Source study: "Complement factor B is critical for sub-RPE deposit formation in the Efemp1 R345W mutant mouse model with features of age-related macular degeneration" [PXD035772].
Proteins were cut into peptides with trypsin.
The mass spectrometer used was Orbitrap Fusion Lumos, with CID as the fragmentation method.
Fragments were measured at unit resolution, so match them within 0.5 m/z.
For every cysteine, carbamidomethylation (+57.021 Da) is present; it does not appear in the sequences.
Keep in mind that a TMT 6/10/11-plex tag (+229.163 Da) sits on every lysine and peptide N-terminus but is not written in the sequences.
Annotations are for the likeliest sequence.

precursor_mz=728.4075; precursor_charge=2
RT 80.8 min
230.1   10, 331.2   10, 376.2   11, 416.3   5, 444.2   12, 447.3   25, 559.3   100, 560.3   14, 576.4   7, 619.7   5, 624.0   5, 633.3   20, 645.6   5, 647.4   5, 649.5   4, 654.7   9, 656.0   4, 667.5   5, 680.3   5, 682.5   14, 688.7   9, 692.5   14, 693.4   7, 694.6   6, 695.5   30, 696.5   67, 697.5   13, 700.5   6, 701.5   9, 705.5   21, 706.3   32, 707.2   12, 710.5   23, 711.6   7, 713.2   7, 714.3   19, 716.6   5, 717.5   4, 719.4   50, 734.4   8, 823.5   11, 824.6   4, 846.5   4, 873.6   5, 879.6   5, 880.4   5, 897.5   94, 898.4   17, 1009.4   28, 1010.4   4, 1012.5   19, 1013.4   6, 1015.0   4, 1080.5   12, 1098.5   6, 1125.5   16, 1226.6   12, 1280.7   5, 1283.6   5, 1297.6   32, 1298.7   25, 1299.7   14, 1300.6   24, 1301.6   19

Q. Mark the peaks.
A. 331.2 b1; 376.2 y1; 416.3 a2; 444.2 b2; 447.3 y2; 559.3 b3; 560.3 b3 13C; 576.4 y3; 633.3 y4; 719.4 p-H2O^2; 734.4 y5; 823.5 b5; 824.6 b5 13C; 879.6 y6-H2O; 897.5 y6; 898.4 y6 13C; 1009.4 b7; 1010.4 b7 13C; 1012.5 y7; 1013.4 y7 13C; 1080.5 b8; 1125.5 y8

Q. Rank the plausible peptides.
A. TLDYTGEAK, very high

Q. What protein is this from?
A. Syntaxin-11 (Stx11, Q9D3G5), residues 252 to 260.

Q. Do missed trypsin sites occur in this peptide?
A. No site was missed.

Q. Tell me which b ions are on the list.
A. b1, b2, b3, b5, b7 and b8.

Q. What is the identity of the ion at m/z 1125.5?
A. The peak at m/z 1125.5 comes from y8, that is, the last 8 residues (LDYTGEAK), charge 1+.